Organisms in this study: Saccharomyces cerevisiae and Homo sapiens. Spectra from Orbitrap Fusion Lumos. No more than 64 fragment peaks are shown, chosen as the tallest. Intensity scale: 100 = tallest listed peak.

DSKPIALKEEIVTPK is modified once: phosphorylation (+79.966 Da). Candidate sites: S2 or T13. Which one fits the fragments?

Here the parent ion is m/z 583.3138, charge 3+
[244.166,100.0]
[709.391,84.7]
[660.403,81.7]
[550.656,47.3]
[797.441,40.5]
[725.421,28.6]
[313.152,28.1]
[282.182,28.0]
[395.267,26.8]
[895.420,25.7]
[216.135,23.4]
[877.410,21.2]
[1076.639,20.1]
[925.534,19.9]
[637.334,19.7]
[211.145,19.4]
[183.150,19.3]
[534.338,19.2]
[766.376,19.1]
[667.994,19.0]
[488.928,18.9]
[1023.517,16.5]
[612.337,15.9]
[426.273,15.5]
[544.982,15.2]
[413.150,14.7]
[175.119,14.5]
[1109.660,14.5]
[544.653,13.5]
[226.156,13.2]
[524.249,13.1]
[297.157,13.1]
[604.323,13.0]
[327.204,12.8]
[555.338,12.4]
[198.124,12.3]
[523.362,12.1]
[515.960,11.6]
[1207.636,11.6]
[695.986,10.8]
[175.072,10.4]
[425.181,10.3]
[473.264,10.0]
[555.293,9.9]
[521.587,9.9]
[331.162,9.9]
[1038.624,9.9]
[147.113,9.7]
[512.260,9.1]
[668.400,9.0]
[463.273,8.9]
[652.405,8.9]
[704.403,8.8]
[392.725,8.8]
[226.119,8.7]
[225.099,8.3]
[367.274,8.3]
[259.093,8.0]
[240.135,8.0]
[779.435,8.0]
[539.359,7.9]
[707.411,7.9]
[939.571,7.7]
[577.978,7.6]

The peptide is DSKPIALKEEIVT[+79.9663]PK, with the modification on T13. ion(s): y(12)++ at 709.391, b(7) at 725.421 and y(7) at 895.420 | fits: T13 | does not fit: S2.

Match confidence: confident
Fragment matches: 147.113: y(1), 175.072: a(2), 183.150: PI-CO internal, 198.124: SK-H2O internal, 211.145: PI internal, 216.135: SK internal, 226.156: y(2)-H2O, 244.166: y(2), 259.093: EE internal, 282.182: PIA internal, 313.152: b(3)-H2O, 327.204: y(3)-H3PO4, 331.162: b(3), 395.267: PIAL internal, 425.181: y(3), 426.273: y(4)-H3PO4, 463.273: y(8)-H3PO4++, 473.264: y(12)+++, 512.260: y(8)++, 515.960: y(13)+++, 523.362: PIALK internal, 524.249: y(4), 539.359: y(5)-H3PO4, 550.656: precursor-H3PO4+++, 555.338: y(10)-H3PO4++, 604.323: y(10)++, 612.337: b(6), 637.334: y(5), 652.405: PIALKE internal, 660.403: y(12)-H3PO4++, 668.400: y(6)-H3PO4, 707.411: b(7)-H2O, 709.391: y(12)++, 725.421: b(7), 766.376: y(6), 797.441: y(7)-H3PO4, 877.410: y(7)-H2O, 895.420: y(7), 925.534: y(8)-H3PO4, 1023.517: y(8), 1038.624: y(9)-H3PO4, 1109.660: y(10)-H3PO4, 1207.636: y(10)